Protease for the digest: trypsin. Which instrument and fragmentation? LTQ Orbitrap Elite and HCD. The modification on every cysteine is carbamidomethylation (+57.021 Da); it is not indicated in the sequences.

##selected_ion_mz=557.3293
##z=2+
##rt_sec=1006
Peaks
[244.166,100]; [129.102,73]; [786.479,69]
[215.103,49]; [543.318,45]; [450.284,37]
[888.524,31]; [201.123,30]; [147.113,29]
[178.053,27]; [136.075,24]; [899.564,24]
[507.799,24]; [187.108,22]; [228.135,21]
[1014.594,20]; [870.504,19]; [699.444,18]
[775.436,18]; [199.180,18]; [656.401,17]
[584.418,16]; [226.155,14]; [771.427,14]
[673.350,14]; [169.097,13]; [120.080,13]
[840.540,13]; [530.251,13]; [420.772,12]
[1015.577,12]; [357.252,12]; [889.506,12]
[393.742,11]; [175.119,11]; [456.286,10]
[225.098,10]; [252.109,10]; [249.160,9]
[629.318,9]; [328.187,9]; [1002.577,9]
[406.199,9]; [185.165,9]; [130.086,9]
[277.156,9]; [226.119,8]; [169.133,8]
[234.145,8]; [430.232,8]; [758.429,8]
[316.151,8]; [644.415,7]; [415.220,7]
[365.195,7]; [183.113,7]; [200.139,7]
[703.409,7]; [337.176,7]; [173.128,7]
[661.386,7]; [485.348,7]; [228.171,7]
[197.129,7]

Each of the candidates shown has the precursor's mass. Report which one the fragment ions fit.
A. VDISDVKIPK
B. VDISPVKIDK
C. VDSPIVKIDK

It's A: VDISDVKIPK. Matched ions (b and y): 18 for A, 11 for B and 6 for C.

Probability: 0.99
Assigned peaks: 147.113 y1, 244.166 y2, 357.252 y3, 485.348 y4, 584.418 y5, 699.444 y6, 786.479 y7, 393.742 y7++, 899.564 y8, 450.284 y8++, 1014.594 y9, 507.799 y9++, 215.103 b2, 328.187 b3, 415.220 b4, 530.251 b5, 629.318 b6, 870.504 b8, 129.102 y1-H2O, 130.086 y1-NH3, 226.155 y2-H2O, 187.108 a2, 173.128 internal-IS-CO, 183.113 internal-IS-H2O, 201.123 internal-IS, 228.171 internal-VK, 316.151 internal-DIS, 430.232 internal-SDVK, 456.286 internal-DVKI